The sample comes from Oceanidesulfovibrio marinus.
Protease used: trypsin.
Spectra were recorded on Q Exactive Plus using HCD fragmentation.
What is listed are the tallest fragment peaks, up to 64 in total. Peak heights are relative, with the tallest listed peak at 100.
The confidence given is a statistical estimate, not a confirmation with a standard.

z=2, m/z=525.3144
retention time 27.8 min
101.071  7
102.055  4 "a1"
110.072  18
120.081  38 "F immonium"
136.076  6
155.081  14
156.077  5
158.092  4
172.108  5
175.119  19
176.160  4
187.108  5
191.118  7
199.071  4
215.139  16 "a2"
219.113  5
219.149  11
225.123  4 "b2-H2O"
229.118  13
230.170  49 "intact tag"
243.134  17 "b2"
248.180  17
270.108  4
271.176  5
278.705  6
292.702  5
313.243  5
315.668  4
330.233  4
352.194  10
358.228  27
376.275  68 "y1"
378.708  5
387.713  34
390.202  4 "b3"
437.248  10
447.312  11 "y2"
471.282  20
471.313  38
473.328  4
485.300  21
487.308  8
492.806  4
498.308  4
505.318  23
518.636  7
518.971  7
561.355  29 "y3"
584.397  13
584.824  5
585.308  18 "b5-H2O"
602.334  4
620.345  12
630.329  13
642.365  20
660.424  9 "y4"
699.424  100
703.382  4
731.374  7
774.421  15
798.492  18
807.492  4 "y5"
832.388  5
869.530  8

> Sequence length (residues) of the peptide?
A total of 7 residues.

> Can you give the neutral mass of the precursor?
1048.614 Da [(m/z − 1.00728) × 2].

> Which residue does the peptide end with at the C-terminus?
Lysine (K)

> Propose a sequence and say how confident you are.
ELFVNAK[+229.1629], probability 0.98

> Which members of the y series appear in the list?
y1, y2, y3, y4 and y5.

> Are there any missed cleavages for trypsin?
None.

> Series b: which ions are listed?
b2 and b3.

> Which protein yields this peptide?
HAMP domain-containing protein (E8L03_19785, A0ABX6NLB8), residues 270 to 276 (not unique: other genes encoding it, 1).